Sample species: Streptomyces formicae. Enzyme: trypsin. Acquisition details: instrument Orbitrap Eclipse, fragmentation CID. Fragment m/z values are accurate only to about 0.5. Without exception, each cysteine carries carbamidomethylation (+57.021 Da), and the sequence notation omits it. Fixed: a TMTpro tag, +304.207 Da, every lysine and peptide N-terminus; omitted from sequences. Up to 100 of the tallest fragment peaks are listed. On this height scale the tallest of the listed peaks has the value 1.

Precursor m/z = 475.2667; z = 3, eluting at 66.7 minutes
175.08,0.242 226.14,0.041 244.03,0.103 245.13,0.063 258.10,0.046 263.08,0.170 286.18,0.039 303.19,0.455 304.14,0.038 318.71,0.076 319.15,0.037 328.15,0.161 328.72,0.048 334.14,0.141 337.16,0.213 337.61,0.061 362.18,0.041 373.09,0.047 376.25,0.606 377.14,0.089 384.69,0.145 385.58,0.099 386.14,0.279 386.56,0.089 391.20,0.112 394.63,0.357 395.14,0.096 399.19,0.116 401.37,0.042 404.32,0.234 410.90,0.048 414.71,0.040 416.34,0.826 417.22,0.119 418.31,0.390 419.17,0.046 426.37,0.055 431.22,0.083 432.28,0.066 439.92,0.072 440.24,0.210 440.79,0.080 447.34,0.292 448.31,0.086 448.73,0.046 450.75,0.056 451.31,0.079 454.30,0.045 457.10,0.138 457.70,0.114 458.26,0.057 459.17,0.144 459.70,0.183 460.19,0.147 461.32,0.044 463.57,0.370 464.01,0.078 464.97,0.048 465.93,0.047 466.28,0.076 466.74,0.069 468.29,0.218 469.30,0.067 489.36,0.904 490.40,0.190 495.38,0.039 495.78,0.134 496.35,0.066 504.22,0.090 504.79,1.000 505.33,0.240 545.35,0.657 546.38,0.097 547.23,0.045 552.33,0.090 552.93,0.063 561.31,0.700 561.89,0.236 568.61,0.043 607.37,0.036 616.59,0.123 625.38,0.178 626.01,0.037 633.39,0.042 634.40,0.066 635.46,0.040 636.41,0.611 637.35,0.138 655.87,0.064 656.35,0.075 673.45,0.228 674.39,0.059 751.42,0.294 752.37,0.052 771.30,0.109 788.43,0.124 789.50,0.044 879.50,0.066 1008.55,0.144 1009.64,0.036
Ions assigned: 175.08 -> y1; 303.19 -> y2; 416.34 -> y3; 545.35 -> y4; 673.45 -> y5; 337.16 -> y5^2; 788.43 -> y6; 394.63 -> y6^2; 468.29 -> y7^2; 504.22 -> y8^2; 418.31 -> b1; 489.36 -> b2; 636.41 -> b3; 751.42 -> b4; 376.25 -> b4^2; 879.50 -> b5; 440.24 -> b5^2; 1008.55 -> b6; 504.79 -> b6^2; 561.31 -> b7^2; 625.38 -> b8^2; 286.18 -> y2-NH3; 431.22 -> b5-H2O^2; 552.33 -> b7-H2O^2; 616.59 -> b8-H2O^2; 417.22 -> y3 isotope; 419.17 -> b1 isotope; 490.40 -> b2 isotope; 546.38 -> y4 isotope; 637.35 -> b3 isotope; 674.39 -> y5 isotope; 752.37 -> b4 isotope; 789.50 -> y6 isotope; 1009.64 -> b6 isotope
Leading candidate: IAFDQEIQR 0.99
Calculated monoisotopic mass: 1422.7792 Da; Mass error: -0.6 ppm; Matched intensity: 61%; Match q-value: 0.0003; Species: Streptomyces formicae; Neutral mass: 1422.778 Da